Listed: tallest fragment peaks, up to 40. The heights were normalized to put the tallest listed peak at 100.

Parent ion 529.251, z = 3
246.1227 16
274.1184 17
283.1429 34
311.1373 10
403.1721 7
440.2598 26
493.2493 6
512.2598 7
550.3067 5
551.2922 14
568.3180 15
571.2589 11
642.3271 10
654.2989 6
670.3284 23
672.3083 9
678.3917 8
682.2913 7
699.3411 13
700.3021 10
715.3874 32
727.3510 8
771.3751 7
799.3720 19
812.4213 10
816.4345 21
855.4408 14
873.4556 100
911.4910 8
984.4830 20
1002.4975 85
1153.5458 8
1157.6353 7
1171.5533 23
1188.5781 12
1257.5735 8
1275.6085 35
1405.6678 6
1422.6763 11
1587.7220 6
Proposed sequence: YFSWEGTFQHVGK (prob. 99%)
Share of listed intensity explained: 71% | From protein: Elongation factor 1-gamma (Eef1g, Q9D8N0) | Precursor neutral mass: 1584.731 Da
Ion assignments:
246.1227  internal-SW-CO
274.1184  internal-SW
283.1429  a2+
311.1373  b2+
440.2598  y4+
512.2598  internal-FQHV
551.2922  y5-NH3+
568.3180  y5+
715.3874  y6+
816.4345  y7+
855.4408  y8-H2O+
873.4556  y8+
984.4830  y9-H2O+
1002.4975  y9+
1171.5533  y10-NH3+
1188.5781  y10+
1275.6085  y11+
1422.6763  y12+

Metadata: The sample comes from Mus musculus. The peptides come from proteins digested with trypsin. The spectra were recorded on timsTOF Pro. Multiply charged fragments may be listed at their singly charged m/z, since the data were charge-deconvoluted.